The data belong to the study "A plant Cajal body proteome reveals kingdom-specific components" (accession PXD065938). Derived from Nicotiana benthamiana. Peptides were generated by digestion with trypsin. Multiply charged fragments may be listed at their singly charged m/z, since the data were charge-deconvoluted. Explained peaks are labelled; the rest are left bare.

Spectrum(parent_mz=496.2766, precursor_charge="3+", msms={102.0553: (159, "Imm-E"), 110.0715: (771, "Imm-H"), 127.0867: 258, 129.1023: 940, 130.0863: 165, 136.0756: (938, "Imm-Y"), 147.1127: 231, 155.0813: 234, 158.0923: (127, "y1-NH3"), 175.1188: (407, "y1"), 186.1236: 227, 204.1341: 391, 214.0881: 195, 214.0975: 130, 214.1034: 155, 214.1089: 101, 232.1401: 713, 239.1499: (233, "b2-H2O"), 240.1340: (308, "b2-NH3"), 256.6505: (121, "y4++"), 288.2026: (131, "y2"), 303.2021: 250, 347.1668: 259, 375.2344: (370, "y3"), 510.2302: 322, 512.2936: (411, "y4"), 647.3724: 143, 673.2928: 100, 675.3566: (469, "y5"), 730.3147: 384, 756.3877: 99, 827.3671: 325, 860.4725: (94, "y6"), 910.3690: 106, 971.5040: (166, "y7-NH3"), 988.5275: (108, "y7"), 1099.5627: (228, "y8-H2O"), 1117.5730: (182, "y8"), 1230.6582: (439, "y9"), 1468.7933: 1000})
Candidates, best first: {"QKLEQK[+57.0215]YHSIR": 0.90}
Elemental formula: C65H107N21O19; Backbone bonds with an ion: 9 of 10; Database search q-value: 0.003; Protein match: Small ribosomal subunit protein uS14c (rps14, Q3C1I0); Residues: 14-24; Neutral mass: 1485.808 Da; Residues the ladder does not order: Q1-K2